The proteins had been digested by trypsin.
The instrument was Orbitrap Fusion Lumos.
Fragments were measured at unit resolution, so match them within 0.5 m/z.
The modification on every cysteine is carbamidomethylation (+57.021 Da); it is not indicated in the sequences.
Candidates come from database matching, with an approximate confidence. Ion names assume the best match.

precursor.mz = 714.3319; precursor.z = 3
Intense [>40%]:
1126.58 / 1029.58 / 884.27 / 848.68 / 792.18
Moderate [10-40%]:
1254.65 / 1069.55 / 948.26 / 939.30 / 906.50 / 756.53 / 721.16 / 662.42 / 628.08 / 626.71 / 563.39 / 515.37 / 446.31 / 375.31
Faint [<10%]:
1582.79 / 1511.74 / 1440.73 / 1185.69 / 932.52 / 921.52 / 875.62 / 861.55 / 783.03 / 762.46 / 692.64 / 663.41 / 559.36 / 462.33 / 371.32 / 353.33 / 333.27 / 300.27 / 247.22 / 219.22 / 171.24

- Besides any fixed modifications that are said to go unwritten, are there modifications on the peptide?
  No, there is none to report.

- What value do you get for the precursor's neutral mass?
  (m/z − 1.00728) × 3 = 2139.974 Da.

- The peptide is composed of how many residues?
  20 amino acid residues.

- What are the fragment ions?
  219.22,a2
247.22,b2
333.27,y3
375.31,b3
446.31,b4
462.33,y4
559.36,b5
563.39,y5
626.71,y18-H2O^3+ or y18-NH3^3+
628.08,y11^2+
662.42,y6
663.41,y6 iso1
692.64,y12^2+
721.16,y13^2+
756.53,y14^2+
783.03,y15-H2O^2+
792.18,y15^2+
848.68,y16^2+
884.27,y17^2+
906.50,y8
939.30,y18-H2O^2+
948.26,y18^2+
1069.55,y9
1126.58,y10
1254.65,y11
1440.73,y13
1511.74,y14
1582.79,y15

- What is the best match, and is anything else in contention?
  DMQAIAAGEKGYDEVTEASR, 99%

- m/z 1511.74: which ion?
  You are looking at y14 at m/z 1511.74, which corresponds to the last 14 residues (AGEKGYDEVTEASR), charge 1+.

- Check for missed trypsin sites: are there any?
  Number missed: 1, directly after K10.